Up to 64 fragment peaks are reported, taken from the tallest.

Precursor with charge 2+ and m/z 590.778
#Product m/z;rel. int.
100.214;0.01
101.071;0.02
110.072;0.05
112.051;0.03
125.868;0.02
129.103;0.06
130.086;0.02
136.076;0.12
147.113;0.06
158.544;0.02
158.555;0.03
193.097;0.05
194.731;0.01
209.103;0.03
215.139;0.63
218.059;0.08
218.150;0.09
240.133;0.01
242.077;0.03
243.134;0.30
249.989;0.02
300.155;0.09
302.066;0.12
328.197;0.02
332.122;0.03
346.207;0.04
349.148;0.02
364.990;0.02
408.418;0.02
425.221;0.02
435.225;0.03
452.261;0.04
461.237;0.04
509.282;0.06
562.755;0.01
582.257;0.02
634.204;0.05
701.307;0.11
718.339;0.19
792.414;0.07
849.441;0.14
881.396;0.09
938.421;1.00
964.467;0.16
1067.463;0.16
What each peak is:
- 147.11: y1
- 218.15: y2
- 346.21: y3
- 461.24: y4
- 718.34: y6
- 881.40: y7
- 938.42: y8
- 1067.46: y9
- 243.13: b2
- 300.16: b3
- 129.10: y1-H2O
- 130.09: y1-NH3
- 328.20: y3-H2O
- 701.31: y6-NH3
- 215.14: a2
- 582.26: precursor-NH3^2+
- 349.15: internal GYQ
- 101.07: imm Q
- 136.08: imm Y
Candidate peptides: {"LEGYQEDQAK": "high, 99%"}
Mods: none
Theoretical neutral mass: 1179.5408 Da
Bond coverage: 8 of 9
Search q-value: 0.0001
Protein's organism: Escherichia coli
Precursor neutral mass: 1179.541 Da

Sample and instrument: The biological material was derived from Escherichia coli. Sample conditions: strain: chi1488 (minicell-producing); material: minicells (cell poles); extract: anti-GFP pull-down of MS2-GFP-bound RNA, on-bead tryptic digest. The protein sample was treated with trypsin for digestion. Source instrument: Q Exactive Plus. The software merged each recognised isotope cluster into one peak at charge 1.